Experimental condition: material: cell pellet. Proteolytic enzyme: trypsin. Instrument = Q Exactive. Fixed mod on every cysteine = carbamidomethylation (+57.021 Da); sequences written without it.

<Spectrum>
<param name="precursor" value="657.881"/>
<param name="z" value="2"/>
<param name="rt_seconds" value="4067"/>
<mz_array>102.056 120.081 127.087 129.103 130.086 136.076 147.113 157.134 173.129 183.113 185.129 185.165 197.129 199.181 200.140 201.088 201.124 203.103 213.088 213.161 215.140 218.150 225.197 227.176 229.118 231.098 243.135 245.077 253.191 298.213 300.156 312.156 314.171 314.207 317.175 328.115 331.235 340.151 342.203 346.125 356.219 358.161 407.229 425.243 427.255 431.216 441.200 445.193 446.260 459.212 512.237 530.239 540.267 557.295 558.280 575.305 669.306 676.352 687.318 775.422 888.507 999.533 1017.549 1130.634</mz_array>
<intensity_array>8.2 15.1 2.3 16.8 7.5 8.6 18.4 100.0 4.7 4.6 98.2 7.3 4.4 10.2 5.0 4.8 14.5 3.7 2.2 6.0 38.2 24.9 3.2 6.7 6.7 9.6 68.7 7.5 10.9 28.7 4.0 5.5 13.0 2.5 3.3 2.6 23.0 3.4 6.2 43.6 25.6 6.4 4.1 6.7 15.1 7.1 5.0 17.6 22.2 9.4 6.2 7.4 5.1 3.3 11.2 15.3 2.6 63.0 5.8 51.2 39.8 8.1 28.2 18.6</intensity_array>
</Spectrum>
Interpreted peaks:
- y1+, 147.113
- y2+, 218.150
- y3+, 331.235
- y4+, 446.260
- y5+, 575.305
- y6+, 676.352
- y7+, 775.422
- y8+, 888.507
- y9+, 1017.549
- y10+, 1130.634
- b2+, 185.129
- b3+, 298.213
- b4+, 427.255
- y1-H2O+, 129.103
- y1-NH3+, 130.086
- y2-H2O+, 200.140
- y2-NH3+, 201.124
- y3-NH3+, 314.207
- y5-H2O+, 557.295
- y5-NH3+, 558.280
- y9-H2O+, 999.533
- a2+, 157.134
- int LV-CO, 185.165
- int LL-CO, 199.181
- int TE-CO, 203.103
- int TE-H2O, 213.088
- int LV, 213.161
- int LE-CO, 215.140
- int LL, 227.176
- int DL, 229.118
- int TE, 231.098
- int LE, 243.135
- int ED, 245.077
- int DLA, 300.156
- int TED-H2O, 328.115
- int EDL-H2O, 340.151
- int ELV, 342.203
- int TED, 346.125
- int LLE, 356.219
- int EDL, 358.161
- int VTED, 445.193
- int TEDL, 459.212
- immonium E, 102.056
Potential peptides:
1. ALLELVTEDLAK - secure
Calculated mass: 1313.7442 Da; Cleavages seen: 10 of 11; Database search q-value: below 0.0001; Source protein: Lipoprotein (HMPREF9195_02372, A0AA87NN64); Residues: 42-53; Precursor neutral mass: 1313.747 Da